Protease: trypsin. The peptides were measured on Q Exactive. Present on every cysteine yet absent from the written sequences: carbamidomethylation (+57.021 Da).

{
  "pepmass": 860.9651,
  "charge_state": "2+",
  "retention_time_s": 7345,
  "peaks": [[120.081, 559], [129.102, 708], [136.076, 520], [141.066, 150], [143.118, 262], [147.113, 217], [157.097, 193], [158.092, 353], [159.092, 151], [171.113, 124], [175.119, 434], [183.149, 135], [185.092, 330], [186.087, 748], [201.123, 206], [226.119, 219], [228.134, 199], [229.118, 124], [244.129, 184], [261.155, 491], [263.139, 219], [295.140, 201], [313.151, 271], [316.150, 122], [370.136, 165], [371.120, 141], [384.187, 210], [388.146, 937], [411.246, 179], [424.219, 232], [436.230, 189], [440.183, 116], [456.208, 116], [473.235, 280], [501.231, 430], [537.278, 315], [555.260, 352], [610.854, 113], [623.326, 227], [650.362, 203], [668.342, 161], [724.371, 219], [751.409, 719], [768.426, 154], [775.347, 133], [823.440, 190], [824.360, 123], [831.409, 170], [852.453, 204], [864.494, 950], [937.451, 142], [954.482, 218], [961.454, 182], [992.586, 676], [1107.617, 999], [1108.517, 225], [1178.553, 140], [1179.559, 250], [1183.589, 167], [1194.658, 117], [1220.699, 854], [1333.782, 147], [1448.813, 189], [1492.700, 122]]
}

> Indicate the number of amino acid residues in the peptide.
Residues: 15.

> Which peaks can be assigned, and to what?
| m/z | ion |
|---|---|
| 175.119 | y1+ +R |
| 436.230 | y3+ +FN |
| 537.278 | y4+ +T |
| 650.362 | y5+ +L |
| 751.409 | y6+ +T |
| 864.494 | y7+ +L |
| 992.586 | y8+ +K |
| 1107.617 | y9+ +D |
| 1220.699 | y10+ +I |
| 610.854 | y10++ |
| 1333.782 | y11+ +I |
| 1448.813 | y12+ +D |
| 768.426 | y13++ +S |
| 186.087 | b2+ +NA |
| 388.146 | b4+ +SD |
| 501.231 | b5+ +I |
| 370.136 | b4-H2O+ |
| 371.120 | b4-NH3+ |
| 158.092 | a2+ |
| 473.235 | a5+ |
| 852.453 | p-NH3++ |
| 201.123 | internal DI-CO |
| 229.118 | internal DI |
| 244.129 | internal DK |
| 316.150 | internal SDI |
| 120.081 | imm. F |

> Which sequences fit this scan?
NASDIIDKLTLTFNR
ID confidence: near certain

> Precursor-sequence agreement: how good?
Against the calculated m/z of 860.9651, the error is +0.1 ppm.

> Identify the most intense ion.
Peak m/z 1107.617 -> y9+: the last 9 residues (DKLTLTFNR), charge 1+.